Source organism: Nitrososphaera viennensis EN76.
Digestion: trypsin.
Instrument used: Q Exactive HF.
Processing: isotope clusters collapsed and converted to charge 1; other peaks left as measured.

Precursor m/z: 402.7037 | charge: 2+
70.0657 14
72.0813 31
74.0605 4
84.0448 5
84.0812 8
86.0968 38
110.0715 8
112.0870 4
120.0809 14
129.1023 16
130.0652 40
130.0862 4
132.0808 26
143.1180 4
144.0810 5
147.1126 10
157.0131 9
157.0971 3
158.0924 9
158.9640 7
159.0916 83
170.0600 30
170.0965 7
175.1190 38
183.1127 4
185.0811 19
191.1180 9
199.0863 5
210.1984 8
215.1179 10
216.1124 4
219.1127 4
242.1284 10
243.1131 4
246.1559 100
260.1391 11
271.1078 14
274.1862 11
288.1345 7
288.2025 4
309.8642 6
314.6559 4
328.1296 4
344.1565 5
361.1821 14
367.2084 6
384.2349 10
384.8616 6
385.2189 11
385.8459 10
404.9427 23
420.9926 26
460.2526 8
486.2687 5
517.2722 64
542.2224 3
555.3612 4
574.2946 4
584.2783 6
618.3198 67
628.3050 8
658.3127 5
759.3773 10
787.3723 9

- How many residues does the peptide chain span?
  7 residues long.

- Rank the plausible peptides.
  WTGVDAR, 99%

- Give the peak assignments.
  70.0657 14 n/a
72.0813 31 Imm-V
74.0605 4 Imm-T
84.0448 5 n/a
84.0812 8 n/a
86.0968 38 n/a
110.0715 8 n/a
112.0870 4 Imm-R-NH3
120.0809 14 n/a
129.1023 16 internal GV-CO
130.0652 40 n/a
130.0862 4 n/a
132.0808 26 n/a
143.1180 4 n/a
144.0810 5 n/a
147.1126 10 n/a
157.0131 9 n/a
157.0971 3 internal GV
158.0924 9 y1-NH3
158.9640 7 n/a
159.0916 83 Imm-W
170.0600 30 n/a
170.0965 7 n/a
175.1190 38 y1
183.1127 4 n/a
185.0811 19 n/a
191.1180 9 n/a
199.0863 5 n/a
210.1984 8 n/a
215.1179 10 n/a
216.1124 4 n/a
219.1127 4 n/a
242.1284 10 n/a
243.1131 4 n/a
246.1559 100 y2
260.1391 11 a2
271.1078 14 n/a
274.1862 11 n/a
288.1345 7 b2
288.2025 4 n/a
309.8642 6 n/a
314.6559 4 n/a
328.1296 4 n/a
344.1565 5 y3-NH3
361.1821 14 y3
367.2084 6 n/a
384.2349 10 n/a
384.8616 6 n/a
385.2189 11 n/a
385.8459 10 n/a
404.9427 23 n/a
420.9926 26 n/a
460.2526 8 y4
486.2687 5 n/a
517.2722 64 y5
542.2224 3 n/a
555.3612 4 n/a
574.2946 4 n/a
584.2783 6 n/a
618.3198 67 y6
628.3050 8 n/a
658.3127 5 n/a
759.3773 10 n/a
787.3723 9 n/a

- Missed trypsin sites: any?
  It has none.

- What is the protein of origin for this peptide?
  Archaeal thermosome (ths5, A0A060HJE7), residues 481 to 487 (not unique: other genes encoding it, 1).